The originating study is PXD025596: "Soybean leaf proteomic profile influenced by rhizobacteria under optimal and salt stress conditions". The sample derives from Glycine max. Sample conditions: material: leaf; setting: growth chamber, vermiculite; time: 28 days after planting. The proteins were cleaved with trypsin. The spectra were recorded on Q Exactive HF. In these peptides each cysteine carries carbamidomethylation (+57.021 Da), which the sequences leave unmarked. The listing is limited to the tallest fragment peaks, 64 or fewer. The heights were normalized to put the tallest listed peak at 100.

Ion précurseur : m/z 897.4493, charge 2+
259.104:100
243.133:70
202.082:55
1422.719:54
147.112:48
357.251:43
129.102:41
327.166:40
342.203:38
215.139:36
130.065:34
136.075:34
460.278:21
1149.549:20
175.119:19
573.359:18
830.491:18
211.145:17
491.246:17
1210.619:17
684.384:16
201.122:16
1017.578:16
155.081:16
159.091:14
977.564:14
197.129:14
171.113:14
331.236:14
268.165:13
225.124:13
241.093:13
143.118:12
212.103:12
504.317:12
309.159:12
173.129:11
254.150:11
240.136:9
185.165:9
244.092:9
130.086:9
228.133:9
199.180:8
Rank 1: SNGLSDQDFSAVIEALK (confidence 0.99)
Modifications: none; Chemical formula: C77H124N20O29; Source protein: Glyoxylate/succinic semialdehyde reductase 2, chloroplastic (LOC100781928, K7M3M7); Position in protein: 308-324; Protein's organism: Glycine max
Assigned peaks:
- 147.112: y_1
- 331.236: y_3
- 460.278: y_4
- 573.359: y_5
- 830.491: y_8
- 977.564: y_9
- 1422.719: y_13
- 202.082: b_2
- 259.104: b_3
- 129.102: y_1-H2O
- 130.086: y_1-NH3
- 241.093: b_3-H2O
- 342.203: internal VIE